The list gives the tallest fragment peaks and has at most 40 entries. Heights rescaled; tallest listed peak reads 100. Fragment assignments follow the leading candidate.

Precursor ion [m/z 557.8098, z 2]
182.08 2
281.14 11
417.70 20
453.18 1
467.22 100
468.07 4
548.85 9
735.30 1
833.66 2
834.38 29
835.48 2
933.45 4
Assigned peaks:
182.08	y1 +Y
281.14	y2 +V
735.30	b4
834.38	b5 +V
933.45	b6 +V
548.85	precursor-18^2
835.48	b5+i
Peptide matches:
#1 [+304.2071]-MIEGVVY (confidence 0.99)
Formula: C45[13C]7H84N8[15N]2O14S
Precursor mass error: -1.3 ppm
Backbone bonds with an ion: 3 of 6
Organism: Homo sapiens
Order not shown by the fragments: M1-G4

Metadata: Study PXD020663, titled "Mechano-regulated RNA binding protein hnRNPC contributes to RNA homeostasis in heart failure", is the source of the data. Species: Homo sapiens. The protease used was trypsin. Acquired on Orbitrap Fusion Lumos with CID. Fragment m/z values are accurate only to about 0.5.